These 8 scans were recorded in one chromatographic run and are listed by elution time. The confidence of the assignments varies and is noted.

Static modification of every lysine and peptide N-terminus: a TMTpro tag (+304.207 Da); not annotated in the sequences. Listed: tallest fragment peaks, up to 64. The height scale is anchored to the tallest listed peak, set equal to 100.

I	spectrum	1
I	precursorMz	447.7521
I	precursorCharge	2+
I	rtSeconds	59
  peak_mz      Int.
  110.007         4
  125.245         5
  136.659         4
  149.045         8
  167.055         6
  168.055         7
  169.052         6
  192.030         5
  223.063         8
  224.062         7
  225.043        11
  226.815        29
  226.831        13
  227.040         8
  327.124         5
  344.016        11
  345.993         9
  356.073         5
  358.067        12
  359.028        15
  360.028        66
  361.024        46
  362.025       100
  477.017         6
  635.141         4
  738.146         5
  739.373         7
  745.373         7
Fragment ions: no ion series assigned
Candidates: none found

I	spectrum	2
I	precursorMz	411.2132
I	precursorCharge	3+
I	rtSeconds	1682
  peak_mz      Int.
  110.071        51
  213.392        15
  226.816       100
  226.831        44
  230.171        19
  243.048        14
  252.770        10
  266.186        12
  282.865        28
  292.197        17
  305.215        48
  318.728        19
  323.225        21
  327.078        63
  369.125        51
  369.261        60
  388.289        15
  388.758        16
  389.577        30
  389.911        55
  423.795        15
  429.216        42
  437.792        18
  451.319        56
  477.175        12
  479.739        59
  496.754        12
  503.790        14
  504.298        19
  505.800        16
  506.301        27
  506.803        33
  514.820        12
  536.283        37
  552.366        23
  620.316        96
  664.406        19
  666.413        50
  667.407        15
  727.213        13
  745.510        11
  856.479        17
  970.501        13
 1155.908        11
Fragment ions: no ion series assigned
Candidates: unidentified

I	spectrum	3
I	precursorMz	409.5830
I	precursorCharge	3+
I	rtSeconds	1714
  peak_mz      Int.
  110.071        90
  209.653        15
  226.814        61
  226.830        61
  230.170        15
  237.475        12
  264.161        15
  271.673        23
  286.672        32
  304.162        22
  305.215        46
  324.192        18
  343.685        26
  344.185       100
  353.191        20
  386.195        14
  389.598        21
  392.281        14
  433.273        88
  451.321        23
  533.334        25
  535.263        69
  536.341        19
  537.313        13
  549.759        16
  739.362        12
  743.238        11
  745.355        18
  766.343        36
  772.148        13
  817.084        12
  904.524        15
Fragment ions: no ion series assigned
Candidates: not identified

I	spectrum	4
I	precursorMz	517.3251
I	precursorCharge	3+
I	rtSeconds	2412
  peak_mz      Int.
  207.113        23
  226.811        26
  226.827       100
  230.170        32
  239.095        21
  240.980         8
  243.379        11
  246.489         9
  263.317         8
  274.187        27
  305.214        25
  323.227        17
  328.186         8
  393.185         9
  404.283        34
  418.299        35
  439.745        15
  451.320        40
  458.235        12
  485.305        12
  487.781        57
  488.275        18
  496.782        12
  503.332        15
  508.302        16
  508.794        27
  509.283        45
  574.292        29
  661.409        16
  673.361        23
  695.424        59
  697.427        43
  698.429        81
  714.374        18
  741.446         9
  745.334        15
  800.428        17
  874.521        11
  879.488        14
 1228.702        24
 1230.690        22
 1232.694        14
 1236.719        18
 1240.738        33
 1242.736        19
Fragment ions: no ion series assigned
Candidates: unknown

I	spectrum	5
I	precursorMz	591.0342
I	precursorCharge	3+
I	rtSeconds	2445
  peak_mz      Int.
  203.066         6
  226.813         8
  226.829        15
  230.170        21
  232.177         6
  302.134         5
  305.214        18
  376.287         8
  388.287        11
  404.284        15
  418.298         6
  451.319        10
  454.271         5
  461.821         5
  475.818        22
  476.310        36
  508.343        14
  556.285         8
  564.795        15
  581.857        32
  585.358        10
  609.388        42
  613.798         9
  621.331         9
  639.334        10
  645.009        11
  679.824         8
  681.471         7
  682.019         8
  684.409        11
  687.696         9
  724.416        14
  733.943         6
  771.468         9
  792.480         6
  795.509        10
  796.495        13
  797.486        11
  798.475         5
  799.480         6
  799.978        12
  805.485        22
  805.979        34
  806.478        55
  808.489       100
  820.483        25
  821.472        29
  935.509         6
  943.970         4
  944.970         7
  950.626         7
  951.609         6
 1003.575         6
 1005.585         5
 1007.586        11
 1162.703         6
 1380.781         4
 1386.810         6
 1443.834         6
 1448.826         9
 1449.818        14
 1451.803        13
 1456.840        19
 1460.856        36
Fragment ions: no ion series assigned
Candidates: not identified

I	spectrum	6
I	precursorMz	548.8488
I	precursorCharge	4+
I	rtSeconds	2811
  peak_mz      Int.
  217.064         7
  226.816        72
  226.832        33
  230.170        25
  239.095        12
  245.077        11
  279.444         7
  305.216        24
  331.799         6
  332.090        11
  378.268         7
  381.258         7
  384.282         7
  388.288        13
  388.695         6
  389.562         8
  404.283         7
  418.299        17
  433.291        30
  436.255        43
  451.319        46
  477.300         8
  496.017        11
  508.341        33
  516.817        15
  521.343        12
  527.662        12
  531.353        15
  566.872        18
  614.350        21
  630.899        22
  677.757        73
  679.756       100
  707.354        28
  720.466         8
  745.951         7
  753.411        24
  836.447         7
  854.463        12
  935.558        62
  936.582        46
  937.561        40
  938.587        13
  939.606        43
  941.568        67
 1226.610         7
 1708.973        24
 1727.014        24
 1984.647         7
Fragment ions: no ion series assigned
Candidates: no reliable match

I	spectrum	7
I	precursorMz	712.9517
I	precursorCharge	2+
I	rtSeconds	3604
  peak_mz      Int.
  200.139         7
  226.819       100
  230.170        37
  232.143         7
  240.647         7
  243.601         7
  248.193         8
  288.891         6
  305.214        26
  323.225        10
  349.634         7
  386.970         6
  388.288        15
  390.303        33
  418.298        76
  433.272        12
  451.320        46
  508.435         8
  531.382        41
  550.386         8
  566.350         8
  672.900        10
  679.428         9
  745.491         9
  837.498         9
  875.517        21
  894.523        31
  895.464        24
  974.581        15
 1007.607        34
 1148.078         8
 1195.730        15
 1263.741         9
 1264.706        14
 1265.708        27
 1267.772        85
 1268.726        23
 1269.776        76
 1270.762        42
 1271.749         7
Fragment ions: 305.21: whole tag | 390.30: a1 | 418.30: b1 | 451.32: y1 | 531.38: b2 | 550.39: y2 | 679.43: y3 | 875.52: b5 | 894.52: y5 | 974.58: b6 | 1007.61: y6
Candidates:
- ILQSEVK	0.25
- LLQSEVK	0.25
Leucine and isoleucine cannot be told apart here.

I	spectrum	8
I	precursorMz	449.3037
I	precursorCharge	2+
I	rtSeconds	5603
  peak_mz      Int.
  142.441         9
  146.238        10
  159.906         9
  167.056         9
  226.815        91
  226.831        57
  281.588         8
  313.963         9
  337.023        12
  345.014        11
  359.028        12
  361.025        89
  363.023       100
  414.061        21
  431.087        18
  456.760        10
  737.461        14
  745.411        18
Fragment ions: no ion series assigned
Candidates: not identified

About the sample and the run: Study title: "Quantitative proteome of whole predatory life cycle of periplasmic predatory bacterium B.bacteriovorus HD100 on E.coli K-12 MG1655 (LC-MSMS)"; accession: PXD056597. Biological source: Bdellovibrio bacteriovorus HD100. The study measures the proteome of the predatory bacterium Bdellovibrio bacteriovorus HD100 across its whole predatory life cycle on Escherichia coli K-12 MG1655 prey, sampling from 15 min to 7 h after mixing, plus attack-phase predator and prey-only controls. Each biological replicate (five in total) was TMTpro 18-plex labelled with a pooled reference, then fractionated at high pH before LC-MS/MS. Sample details: strain: HD100 and K-12 MG1655; material: cell pellet; genotype: wild type; medium: Ca/HEPES buffer. Digestion was done with trypsin. The spectra were recorded on Orbitrap Fusion Lumos.